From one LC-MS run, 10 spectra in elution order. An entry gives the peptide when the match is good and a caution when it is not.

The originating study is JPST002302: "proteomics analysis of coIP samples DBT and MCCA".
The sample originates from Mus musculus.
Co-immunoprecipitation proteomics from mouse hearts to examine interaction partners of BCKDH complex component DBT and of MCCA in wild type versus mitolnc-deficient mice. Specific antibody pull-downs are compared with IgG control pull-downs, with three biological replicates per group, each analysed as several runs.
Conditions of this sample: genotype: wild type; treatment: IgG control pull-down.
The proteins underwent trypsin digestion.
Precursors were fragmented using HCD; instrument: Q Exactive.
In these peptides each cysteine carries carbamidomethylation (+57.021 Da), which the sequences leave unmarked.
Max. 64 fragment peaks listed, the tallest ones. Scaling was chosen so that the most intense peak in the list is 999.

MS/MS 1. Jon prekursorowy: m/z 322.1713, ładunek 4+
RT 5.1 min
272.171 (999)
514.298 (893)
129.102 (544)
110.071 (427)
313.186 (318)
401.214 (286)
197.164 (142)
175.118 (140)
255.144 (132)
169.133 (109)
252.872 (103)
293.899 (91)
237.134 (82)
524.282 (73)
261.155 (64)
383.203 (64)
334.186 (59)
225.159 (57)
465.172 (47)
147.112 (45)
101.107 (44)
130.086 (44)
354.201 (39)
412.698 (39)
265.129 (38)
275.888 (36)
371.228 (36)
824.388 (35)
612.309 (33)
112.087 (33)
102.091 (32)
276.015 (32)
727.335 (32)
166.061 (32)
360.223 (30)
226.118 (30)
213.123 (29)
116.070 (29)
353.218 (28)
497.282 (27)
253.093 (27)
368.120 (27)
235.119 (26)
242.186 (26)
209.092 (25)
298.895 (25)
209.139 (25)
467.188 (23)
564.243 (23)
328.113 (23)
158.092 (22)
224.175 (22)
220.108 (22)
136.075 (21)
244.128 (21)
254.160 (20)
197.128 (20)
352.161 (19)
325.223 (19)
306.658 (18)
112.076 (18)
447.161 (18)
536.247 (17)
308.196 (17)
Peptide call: KPVHPN(deam)DHVNK, probability 99%
Modified residues: deamidation on N6
Elemental formula: C56H88N18O17
Share of listed intensity explained: 24%
Cleavages seen: 8 of 10
Protein's organism: Mus musculus
Fragment assignments: {"a1": 101.107, "imm H": 110.071, "y1-H2O": 129.102, "y1-NH3": 130.086, "y1": 147.112, "y2-NH3": 244.128, "y2": 261.155, "y5(2+)": 306.658, "b3-NH3": 308.196, "b3": 325.223, "y3": 360.223, "y7(2+)": 412.698, "y4": 497.282, "y5": 612.309, "y6": 727.335, "y7": 824.388}

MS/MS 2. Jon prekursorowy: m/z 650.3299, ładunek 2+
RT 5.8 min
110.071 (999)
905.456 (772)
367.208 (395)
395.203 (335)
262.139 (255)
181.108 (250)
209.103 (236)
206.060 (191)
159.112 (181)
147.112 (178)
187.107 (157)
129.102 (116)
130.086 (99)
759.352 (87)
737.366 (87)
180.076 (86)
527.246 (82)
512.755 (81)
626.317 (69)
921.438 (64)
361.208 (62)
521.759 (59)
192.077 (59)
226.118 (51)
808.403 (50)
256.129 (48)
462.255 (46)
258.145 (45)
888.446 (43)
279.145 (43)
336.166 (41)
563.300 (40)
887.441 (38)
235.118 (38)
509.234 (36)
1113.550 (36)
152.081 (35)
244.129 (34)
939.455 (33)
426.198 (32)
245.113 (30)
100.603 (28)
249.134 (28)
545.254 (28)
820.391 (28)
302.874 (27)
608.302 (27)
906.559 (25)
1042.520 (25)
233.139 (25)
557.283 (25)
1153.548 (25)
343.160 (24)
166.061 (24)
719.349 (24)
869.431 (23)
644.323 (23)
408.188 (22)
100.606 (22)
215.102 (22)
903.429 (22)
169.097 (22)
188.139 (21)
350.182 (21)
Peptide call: no peptide assigned

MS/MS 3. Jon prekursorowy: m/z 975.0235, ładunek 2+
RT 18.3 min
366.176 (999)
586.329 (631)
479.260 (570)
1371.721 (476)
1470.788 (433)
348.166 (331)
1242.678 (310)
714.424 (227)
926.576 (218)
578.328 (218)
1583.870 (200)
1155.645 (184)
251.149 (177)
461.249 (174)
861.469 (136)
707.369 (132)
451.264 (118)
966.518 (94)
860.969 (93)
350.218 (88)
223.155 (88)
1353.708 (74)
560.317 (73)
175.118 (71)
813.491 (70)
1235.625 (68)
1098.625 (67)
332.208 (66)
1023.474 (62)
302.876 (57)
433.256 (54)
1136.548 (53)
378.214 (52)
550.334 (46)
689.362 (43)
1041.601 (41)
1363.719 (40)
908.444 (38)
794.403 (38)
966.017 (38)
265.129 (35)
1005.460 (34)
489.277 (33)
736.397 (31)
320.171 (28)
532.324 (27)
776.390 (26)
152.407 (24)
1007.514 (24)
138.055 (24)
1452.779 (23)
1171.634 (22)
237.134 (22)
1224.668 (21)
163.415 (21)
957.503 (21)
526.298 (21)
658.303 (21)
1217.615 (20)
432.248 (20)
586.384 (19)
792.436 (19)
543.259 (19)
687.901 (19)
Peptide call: none found

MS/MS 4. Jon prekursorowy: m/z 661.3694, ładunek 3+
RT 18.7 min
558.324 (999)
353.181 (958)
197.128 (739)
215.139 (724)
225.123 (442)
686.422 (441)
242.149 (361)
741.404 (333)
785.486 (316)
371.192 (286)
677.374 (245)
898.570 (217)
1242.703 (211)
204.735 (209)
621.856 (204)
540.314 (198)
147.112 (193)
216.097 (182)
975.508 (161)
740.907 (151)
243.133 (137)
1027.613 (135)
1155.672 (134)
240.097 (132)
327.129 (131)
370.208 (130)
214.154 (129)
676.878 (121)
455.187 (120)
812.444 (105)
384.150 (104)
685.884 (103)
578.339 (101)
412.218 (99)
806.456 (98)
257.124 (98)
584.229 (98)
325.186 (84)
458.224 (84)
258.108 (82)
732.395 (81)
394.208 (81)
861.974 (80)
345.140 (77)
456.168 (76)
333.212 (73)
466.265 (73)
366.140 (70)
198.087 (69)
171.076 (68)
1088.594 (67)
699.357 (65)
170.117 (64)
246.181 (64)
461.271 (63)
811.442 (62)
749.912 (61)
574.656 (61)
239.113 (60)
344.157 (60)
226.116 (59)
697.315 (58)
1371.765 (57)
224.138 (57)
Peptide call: E(me)VQLQQSGAELVKPGASVK, probability 90%
Modified residues: methylation on E1
Elemental formula: C86H148N24O29
Share of listed intensity explained: 76%
Cleavages seen: 15 of 18
Fragment assignments: {"y1": 147.112, "internal QS-H2O": 198.087, "internal QL-CO": 214.154, "a2": 215.139, "internal QS": 216.097, "b2-H2O": 225.123, "internal PGA": 226.116, "internal GAE-H2O": 240.097, "internal QL": 242.149, "b2": 243.133, "y2": 246.181, "internal QQ": 257.124, "internal GAE": 258.108, "y3": 333.212, "internal QQS": 344.157, "internal SGAE": 345.140, "b3-H2O": 353.181, "internal QLQ": 370.208, "b3": 371.192, "internal PGASV": 412.218, "y5": 461.271, "b4-H2O": 466.265, "y6-H2O": 540.314, "y6": 558.324, "y12(2+)": 578.339, "y13(2+)": 621.856, "y14-H2O(2+)": 676.878, "y14-NH3(2+)": 677.374, "y14(2+)": 685.884, "y7": 686.422, "y15-H2O(2+)": 740.907, "y15-NH3(2+)": 741.404, "y15(2+)": 749.912, "y8": 785.486, "y16(2+)": 806.456, "y17-NH3(2+)": 861.974, "y9": 898.570, "y10": 1027.613, "y12": 1155.672, "y13": 1242.703}

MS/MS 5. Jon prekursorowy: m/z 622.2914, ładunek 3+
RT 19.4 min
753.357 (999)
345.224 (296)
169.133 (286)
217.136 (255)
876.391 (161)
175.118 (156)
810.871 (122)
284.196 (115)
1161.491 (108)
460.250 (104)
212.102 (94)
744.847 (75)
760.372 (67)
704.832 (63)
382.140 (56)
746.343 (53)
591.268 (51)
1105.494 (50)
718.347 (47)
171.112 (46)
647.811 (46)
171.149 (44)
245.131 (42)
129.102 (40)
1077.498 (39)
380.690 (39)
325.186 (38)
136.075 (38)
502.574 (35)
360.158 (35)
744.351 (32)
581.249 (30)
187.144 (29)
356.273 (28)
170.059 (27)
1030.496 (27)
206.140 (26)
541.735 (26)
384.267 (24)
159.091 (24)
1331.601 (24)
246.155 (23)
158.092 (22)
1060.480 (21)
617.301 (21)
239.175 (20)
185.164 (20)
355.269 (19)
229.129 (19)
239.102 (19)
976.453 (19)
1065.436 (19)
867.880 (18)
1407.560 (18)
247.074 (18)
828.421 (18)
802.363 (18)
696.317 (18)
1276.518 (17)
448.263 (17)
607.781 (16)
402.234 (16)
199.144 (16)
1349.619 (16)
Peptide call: IMDPNIVGNEHYDVAR with a sodium ion in place of a proton (+21.982 Da) (unlocalised), probability 90%
Protein's organism: Mus musculus
Fragment assignments: {"imm Y": 136.075, "y1-NH3": 158.092, "internal VA": 171.112, "y1": 175.118, "internal PN": 212.102, "a2": 217.136, "y2-NH3": 229.129, "b2": 245.131, "y2": 246.155, "internal MD": 247.074, "internal PNI": 325.186, "y3": 345.224, "b3": 360.158, "y6(2+)": 380.690, "y4": 460.250, "y13(3+)": 502.574, "y9(2+)": 541.735, "y10(2+)": 591.268, "y11(2+)": 647.811, "y12-NH3(2+)": 696.317, "y12(2+)": 704.832, "y13-H2O(2+)": 744.351, "y13-NH3(2+)": 744.847, "y13(2+)": 753.357, "y6": 760.372, "y14-NH3(2+)": 802.363, "y14(2+)": 810.871, "y15-NH3(2+)": 867.880, "y15(2+)": 876.391, "y9-NH3": 1065.436, "a10": 1077.498, "b10": 1105.494}

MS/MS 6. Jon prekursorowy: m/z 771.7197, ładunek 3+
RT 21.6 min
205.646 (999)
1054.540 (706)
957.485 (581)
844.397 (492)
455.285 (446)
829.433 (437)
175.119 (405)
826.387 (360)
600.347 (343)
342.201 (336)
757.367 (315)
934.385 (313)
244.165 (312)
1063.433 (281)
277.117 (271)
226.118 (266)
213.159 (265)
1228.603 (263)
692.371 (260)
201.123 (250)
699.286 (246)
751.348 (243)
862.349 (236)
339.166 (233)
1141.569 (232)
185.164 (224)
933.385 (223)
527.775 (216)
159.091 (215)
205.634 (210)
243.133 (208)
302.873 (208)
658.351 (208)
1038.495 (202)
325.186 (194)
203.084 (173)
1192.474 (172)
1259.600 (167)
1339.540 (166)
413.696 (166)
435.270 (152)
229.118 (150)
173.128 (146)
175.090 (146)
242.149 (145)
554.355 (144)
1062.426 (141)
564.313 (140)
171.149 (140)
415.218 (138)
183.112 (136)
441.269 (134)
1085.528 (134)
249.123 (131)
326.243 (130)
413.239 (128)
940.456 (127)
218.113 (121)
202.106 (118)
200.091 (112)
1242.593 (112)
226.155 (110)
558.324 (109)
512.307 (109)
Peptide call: (+26)-IRENM(ox)ASLQSSPQHQELFR, probability 85%
Modified residues: an acetaldehyde adduct on the N-terminus and oxidation on M5
Share of listed intensity explained: 34%
Cleavages seen: 11 of 18
Protein's organism: Mus musculus
Fragment assignments: {"y1": 175.119, "b7-H2O(2+)": 413.696, "y6(2+)": 415.218, "y3": 435.270, "y8(2+)": 527.775, "y4": 564.313, "y5": 692.371, "b6": 757.367, "b7-H2O": 826.387, "y6": 829.433, "b7": 844.397, "b8-NH3": 940.456, "b8": 957.485, "y8": 1054.540, "y9": 1141.569, "y10": 1228.603, "b11": 1259.600}

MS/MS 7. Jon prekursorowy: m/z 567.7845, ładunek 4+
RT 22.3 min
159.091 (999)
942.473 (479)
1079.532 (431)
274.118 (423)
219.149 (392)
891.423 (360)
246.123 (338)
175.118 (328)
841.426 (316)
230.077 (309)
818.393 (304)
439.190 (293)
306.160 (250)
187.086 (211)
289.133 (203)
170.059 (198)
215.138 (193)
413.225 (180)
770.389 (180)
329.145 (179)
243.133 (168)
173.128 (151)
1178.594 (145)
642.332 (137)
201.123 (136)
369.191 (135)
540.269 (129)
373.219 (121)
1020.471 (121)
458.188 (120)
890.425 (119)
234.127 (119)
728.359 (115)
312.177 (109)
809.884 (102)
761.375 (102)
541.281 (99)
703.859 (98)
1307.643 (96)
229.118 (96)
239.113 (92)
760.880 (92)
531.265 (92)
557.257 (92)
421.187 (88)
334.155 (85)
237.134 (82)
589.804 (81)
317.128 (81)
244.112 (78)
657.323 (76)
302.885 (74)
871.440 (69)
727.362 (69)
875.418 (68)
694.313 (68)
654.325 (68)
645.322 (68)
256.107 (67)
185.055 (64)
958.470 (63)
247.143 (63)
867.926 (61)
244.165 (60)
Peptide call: ISWFVN(deam)NVEVHTAQTQTHR, probability 60%; or ISWFVNN(deam)VEVHTAQTQTHR, probability 35%
Too few site-determining ions to place the modification firmly.
Fragment assignments (first sequence): {"imm W": 159.091, "a2": 173.128, "y1": 175.118, "b2": 201.123, "internal FV-CO": 219.149, "internal VE": 229.118, "internal N(deam)N": 230.077, "internal VH": 237.134, "internal HT": 239.113, "internal SW-CO": 246.123, "internal FV": 247.143, "internal SW-H2O": 256.107, "internal SW": 274.118, "internal WF-CO": 306.160, "y2": 312.177, "internal VN(deam)N": 329.145, "internal WF": 334.155, "b3-H2O": 369.191, "y3": 413.225, "internal SWF": 421.187, "internal N(deam)NVE": 458.188, "y9-H2O(2+)": 531.265, "y9(2+)": 540.269, "y4": 541.281, "y10(2+)": 589.804, "y5": 642.332, "y11-H2O(2+)": 645.322, "y11(2+)": 654.325, "y12(2+)": 703.859, "y13(2+)": 760.880, "y13(2+) 13C": 761.375, "y6": 770.389, "y14-NH3(2+)": 809.884, "y14(2+)": 818.393, "y7": 841.426, "y15(2+)": 867.926, "y8": 942.473, "y9": 1079.532, "y10": 1178.594, "y11": 1307.643}

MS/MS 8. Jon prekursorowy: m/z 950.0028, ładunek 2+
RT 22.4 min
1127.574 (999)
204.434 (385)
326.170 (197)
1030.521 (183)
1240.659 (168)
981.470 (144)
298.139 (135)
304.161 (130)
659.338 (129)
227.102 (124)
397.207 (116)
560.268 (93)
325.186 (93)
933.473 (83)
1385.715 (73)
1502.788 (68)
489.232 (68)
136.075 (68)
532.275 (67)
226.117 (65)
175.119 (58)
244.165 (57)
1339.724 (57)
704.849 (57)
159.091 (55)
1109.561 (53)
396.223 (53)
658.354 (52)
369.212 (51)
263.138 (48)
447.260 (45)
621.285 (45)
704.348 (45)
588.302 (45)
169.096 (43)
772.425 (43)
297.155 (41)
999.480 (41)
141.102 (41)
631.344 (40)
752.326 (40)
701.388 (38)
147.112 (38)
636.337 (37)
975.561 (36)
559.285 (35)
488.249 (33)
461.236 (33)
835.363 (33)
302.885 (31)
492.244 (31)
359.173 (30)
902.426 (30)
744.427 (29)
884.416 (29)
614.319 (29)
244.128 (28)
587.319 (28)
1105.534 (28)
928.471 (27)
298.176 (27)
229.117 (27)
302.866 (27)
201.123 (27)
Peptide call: APQ(deam)VYVLPPPAEEMTKK, probability 95%
Modified residues: deamidation on Q3
Elemental formula: C87H139N19O26S
Share of listed intensity explained: 62%
Cleavages seen: 10 of 16
Fragment assignments: {"imm Y": 136.075, "a2": 141.102, "y1": 147.112, "b2": 169.096, "internal Q(deam)V-CO": 201.123, "internal PQ(deam)": 227.102, "internal Q(deam)V": 229.117, "internal VY": 263.138, "b3": 298.139, "internal PQ(deam)V": 326.170, "a4": 369.212, "b4": 397.207, "internal PQ(deam)VY": 489.232, "internal PPPAE": 492.244, "a5": 532.275, "b5": 560.268, "internal PQ(deam)VYV": 588.302, "internal PPPAEE": 621.285, "a6": 631.344, "y5": 636.337, "b6": 659.338, "internal PQ(deam)VYVL": 701.388, "a7": 744.427, "b7": 772.425, "y8": 933.473, "y9": 1030.521, "y10-H2O": 1109.561, "y10": 1127.574, "y11": 1240.659, "y12": 1339.724, "y13": 1502.788}

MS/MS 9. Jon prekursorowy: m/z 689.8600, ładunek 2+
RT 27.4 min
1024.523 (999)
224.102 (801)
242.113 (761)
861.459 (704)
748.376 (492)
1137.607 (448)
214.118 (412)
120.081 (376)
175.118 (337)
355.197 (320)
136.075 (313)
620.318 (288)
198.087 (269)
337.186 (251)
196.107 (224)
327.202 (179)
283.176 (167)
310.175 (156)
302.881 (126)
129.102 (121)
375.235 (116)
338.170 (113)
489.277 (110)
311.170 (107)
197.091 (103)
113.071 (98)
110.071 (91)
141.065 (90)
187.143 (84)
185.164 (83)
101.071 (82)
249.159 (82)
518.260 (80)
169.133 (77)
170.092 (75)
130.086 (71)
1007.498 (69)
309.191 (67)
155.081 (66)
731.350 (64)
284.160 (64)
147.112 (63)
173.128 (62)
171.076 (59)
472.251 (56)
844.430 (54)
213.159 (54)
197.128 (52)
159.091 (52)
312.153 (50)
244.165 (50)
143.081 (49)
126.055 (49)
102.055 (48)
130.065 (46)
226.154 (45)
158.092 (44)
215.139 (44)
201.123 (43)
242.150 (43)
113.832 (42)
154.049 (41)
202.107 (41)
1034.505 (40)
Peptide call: (+26)-NTLYPQM(ox)SKVR, probability 70%
Fragment assignments: {"imm Q": 101.071, "a1": 113.071, "imm Y": 136.075, "b1": 141.065, "y1-NH3": 158.092, "y1": 175.118, "internal TL-CO": 187.143, "internal TL-H2O": 197.128, "a2": 214.118, "internal TL": 215.139, "b2-H2O": 224.102, "b2": 242.113, "a3": 327.202, "b3-H2O": 337.186, "b3-NH3": 338.170, "b3": 355.197, "b4": 518.260, "y7-NH3": 844.430, "y7": 861.459, "y8-NH3": 1007.498, "y8": 1024.523, "y9": 1137.607}

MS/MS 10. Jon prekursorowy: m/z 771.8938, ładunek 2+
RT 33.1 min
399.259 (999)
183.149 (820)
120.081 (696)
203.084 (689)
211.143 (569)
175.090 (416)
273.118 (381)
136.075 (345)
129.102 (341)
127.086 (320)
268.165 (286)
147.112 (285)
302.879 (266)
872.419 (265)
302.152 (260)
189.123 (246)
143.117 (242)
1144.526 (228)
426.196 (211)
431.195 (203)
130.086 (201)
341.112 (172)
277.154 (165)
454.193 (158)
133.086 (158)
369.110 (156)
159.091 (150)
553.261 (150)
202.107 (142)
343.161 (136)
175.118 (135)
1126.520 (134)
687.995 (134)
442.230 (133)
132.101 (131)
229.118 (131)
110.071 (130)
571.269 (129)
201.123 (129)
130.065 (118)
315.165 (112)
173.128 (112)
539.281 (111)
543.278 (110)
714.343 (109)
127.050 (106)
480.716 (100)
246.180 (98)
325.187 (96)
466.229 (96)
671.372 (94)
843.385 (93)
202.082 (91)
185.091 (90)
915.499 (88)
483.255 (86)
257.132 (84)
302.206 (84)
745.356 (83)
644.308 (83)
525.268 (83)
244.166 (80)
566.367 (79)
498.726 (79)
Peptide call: AMVEN(deam)GGLVTGNPLGI, probability 90%
Modified residues: deamidation on N5
Elemental formula: C66H111N17O23S
Share of listed intensity explained: 35%
Cleavages seen: 8 of 15
Protein's organism: Mus musculus
Fragment assignments: {"y1": 132.101, "a2": 175.090, "y2": 189.123, "b2": 203.084, "internal PLG": 268.165, "internal TGN": 273.118, "b3": 302.152, "y3": 302.206, "internal NPL": 325.187, "internal N(deam)GGL": 343.161, "y4": 399.259, "b4": 431.195, "y7": 671.372, "b9": 872.419, "b12-H2O": 1126.520, "b12": 1144.526}